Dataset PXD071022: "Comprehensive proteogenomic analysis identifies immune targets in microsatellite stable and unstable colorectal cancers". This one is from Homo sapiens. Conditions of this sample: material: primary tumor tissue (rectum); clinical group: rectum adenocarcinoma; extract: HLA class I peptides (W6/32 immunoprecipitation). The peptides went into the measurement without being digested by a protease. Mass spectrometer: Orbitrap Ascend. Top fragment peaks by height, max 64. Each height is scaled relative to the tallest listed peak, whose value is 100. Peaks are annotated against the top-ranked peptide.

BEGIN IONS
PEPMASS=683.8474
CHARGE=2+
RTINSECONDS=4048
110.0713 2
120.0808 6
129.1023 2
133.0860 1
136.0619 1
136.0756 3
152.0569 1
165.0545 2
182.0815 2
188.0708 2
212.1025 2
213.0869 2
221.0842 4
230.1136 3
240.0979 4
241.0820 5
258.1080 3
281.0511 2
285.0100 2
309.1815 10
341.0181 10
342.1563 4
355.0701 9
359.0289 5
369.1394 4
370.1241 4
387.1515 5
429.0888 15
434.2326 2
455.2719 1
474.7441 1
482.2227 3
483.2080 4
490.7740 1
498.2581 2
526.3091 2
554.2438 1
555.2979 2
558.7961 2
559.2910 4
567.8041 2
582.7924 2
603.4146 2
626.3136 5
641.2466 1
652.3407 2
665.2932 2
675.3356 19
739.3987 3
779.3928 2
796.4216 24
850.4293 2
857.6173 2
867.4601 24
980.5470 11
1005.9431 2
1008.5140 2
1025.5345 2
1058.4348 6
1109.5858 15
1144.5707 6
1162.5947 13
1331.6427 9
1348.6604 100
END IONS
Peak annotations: H immonium at 110.0713 | a2 at 230.1136 | b2-18 at 240.0979 | b2-17 at 241.0820 | b2 at 258.1080 | y2 at 342.1563 | b3-18 at 369.1394 | b3-17 at 370.1241 | b3 at 387.1515 | y7^2 at 434.2326 | int(GLQR) at 455.2719 | b4-18 at 482.2227 | b4-17 at 483.2080 | y8^2 at 490.7740 | y3 at 498.2581 | b5-17 at 554.2438 | y9^2 at 555.2979 | y4 at 626.3136 | prec-17^2 at 675.3356 | y5 at 739.3987 | y6-17 at 779.3928 | y6 at 796.4216 | y7-17 at 850.4293 | y7 at 867.4601 | y8 at 980.5470 | b9-17 at 1008.5140 | b9 at 1025.5345 | y9 at 1109.5858 | b10 at 1162.5947
Putative peptide: QEELAGLQRHW (confidence 0.99)
Modifications: none
Formula: C60H91N19O18
Precursor error: +1.0 ppm
Explained intensity: 43%
Source protein: CAP-Gly domain-containing linker protein 2 (CLIP2, Q9UDT6)
Location: 693-703
Neutral mass: 1365.680 Da
Order taken from the database: Q1-E2